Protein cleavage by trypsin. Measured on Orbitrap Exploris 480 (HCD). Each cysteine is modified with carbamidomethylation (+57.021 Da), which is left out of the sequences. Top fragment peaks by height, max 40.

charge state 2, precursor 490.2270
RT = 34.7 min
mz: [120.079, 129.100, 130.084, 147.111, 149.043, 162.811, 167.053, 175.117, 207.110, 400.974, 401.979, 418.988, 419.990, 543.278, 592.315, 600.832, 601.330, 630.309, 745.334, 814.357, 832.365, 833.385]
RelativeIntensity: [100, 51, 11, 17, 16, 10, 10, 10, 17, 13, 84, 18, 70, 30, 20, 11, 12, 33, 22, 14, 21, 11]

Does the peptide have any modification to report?
No, none.

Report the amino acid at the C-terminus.
R, arginine.

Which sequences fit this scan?
FSDSPAAER
How sure: firm
Could also be: none found

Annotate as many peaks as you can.
Imm-F (120.079), y1 (175.117), a2 (207.110), y5 (543.278), y6 (630.309), y7 (745.334), y8-H2O (814.357), y8 (832.365)

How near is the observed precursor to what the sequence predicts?
Calculation gives m/z 490.2276, hence an error of -1.3 ppm.

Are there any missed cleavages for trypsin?
None were missed.

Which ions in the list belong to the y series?
y1, y5, y6, y7 and y8.

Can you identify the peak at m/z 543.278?
The ion y5 accounts for m/z 543.278: the last 5 residues (PAAER), charge 1+.